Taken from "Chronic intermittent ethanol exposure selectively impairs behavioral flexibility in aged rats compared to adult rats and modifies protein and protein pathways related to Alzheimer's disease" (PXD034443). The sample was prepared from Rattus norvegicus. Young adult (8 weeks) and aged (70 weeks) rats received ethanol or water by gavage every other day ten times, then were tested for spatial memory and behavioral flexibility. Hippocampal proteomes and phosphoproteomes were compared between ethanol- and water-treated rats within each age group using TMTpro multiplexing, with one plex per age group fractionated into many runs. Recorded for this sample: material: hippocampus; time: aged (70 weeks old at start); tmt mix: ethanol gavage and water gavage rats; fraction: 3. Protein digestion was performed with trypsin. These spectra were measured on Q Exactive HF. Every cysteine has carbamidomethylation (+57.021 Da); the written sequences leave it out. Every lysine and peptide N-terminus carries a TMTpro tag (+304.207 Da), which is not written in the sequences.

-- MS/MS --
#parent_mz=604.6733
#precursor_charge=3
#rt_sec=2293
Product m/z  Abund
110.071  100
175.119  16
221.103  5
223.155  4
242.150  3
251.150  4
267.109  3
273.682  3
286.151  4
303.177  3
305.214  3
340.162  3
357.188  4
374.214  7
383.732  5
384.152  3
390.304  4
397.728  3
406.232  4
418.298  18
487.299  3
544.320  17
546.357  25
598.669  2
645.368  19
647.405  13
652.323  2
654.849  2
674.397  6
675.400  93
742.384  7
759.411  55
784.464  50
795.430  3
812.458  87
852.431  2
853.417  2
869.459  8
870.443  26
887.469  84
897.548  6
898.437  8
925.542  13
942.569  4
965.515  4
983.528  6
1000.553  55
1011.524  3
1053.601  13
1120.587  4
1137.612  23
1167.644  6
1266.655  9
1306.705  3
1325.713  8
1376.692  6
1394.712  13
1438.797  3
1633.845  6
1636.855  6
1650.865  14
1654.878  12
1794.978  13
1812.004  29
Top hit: IQEHLQNTGLAQR, 0.99
Precursor error: +0.4 ppm
Share of listed intensity explained: 89%
Backbone bonds with an ion: 12 of 12
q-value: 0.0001
Neutral mass: 1810.998 Da
Stretches of unproven order: none
Peak identities: imm(H) 110.071, y1 175.119, internal-HL-CO 223.155, internal-LQ 242.150, internal-HL 251.150, internal-EH 267.109, y2-NH3 286.151, y2 303.177, tag ion 305.214, y3-NH3 357.188, y3 374.214, a1 390.304, b4-H2O^2 397.728, b1 418.298, y4 487.299, y5 544.320, b2 546.357, parent-H2O^3 598.669, y6 645.368, a3 647.405, b9-NH3^2 654.849, b3 675.400, y7-NH3 742.384, y7 759.411, a4 784.464, b4-NH3 795.430, b4 812.458, y8-H2O 869.459, y8-NH3 870.443, y8 887.469, a5 897.548, b5 925.542, y9-NH3 983.528, y9 1000.553, b6 1053.601, y10-NH3 1120.587, y10 1137.612, b7 1167.644, y11 1266.655, b9 1325.713, y12-H2O 1376.692, y12 1394.712, b10 1438.797, parent 1812.004